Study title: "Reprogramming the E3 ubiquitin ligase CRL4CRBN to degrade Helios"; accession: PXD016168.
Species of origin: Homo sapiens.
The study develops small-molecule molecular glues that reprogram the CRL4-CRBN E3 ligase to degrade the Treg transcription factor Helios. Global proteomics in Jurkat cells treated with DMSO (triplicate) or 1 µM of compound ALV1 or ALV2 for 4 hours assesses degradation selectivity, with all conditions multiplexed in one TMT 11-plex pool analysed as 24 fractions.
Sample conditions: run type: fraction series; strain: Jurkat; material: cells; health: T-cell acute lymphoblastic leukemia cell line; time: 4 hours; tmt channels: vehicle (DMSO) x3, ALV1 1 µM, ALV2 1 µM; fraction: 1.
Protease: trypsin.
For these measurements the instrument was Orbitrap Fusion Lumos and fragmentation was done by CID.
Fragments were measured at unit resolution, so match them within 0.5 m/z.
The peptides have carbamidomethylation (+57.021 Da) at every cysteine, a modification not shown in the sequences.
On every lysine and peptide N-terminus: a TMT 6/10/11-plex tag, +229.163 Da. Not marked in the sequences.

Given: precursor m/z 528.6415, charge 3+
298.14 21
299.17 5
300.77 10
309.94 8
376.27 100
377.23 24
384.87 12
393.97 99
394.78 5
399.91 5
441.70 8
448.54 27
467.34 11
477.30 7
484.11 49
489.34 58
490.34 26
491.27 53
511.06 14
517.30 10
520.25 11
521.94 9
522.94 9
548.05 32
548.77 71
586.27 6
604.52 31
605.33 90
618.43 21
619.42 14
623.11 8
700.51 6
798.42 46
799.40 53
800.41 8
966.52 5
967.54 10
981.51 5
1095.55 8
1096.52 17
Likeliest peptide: LYYEPAELK, 0.99
PTMs: only the fixed ones
Elemental formula: C70[13C]8H120N12[15N]2O20
Calculated mass: 1582.9012 Da
Precursor mass error: +0.9 ppm
Intensity explained: 53%
Species: Homo sapiens
Measured neutral mass: 1582.903 Da
Order not fixed by the main ion series: L1-E4
Ion assignments:
- y1, 376.27
- y5^2, 393.97
- b7^2, 548.77
- y2, 489.34
- b6^2, 484.11
- b4, 798.42
- b5^2, 448.54
- y1 iso1, 377.23
- y3, 618.43
- y5-H2O^2, 384.87
- y3^2, 309.94
- b7, 1095.55
- b6, 966.52
- b4^2, 399.91